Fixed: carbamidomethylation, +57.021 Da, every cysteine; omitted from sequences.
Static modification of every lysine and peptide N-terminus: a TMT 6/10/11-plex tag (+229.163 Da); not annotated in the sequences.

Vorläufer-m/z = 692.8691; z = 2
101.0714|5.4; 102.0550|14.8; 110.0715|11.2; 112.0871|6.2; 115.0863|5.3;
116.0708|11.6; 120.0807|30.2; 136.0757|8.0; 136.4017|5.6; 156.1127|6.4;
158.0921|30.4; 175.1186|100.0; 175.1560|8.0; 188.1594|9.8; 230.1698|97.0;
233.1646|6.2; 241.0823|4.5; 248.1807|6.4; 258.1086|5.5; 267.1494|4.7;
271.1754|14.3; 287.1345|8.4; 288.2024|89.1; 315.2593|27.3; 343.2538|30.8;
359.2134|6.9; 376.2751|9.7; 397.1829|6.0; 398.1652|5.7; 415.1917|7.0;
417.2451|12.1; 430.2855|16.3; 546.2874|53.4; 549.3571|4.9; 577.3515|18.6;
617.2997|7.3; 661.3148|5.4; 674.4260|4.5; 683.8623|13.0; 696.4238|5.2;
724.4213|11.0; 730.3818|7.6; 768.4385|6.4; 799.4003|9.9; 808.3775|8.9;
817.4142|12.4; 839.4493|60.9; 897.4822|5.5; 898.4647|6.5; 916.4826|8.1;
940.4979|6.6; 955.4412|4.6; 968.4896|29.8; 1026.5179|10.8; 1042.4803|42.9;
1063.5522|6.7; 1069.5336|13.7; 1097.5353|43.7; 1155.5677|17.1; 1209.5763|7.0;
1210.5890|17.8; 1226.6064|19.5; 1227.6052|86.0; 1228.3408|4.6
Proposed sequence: ISFFDEEIR
ID confidence: 99%
Chemical formula: C61[13C]4H98N13[15N]O19
Monoisotopic mass: 1383.7237 Da
Precursor mass error: -0.1 ppm
Backbone bonds with an ion: 8 of 8
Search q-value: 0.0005
Protein match: Ovostatin (OVSTL, A0A8V0ZTX8)
Residues: 265-273
Organism: Gallus gallus
Order not fixed by the main ion series: none
Matched peaks: y1 = 175.1186 | y2 = 288.2024 | y3 = 417.2451 | y4 = 546.2874 | y5 = 661.3148 | y6 = 808.3775 | y7 = 955.4412 | y8 = 1042.4803 | b1 = 343.2538 | b2 = 430.2855 | b3 = 577.3515 | b4 = 724.4213 | b5 = 839.4493 | b6 = 968.4896 | b7 = 1097.5353 | y1-17 = 158.0921 | y2-17 = 271.1754 | a1 = 315.2593 | a3 = 549.3571 | a4 = 696.4238 | a6 = 940.4979 | a7 = 1069.5336 | precursor-18^2 = 683.8623 | imm(E) = 102.0550 | imm(R-17) = 112.0871 | imm(F) = 120.0807 | intact tag = 230.1698

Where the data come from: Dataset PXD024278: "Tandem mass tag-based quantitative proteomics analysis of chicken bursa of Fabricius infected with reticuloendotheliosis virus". Sample: Gallus gallus. The sample: strain: specific-pathogen-free chicken; material: bursa of Fabricius; fraction: 8. The protease used was trypsin. Acquired on Q Exactive Plus with HCD.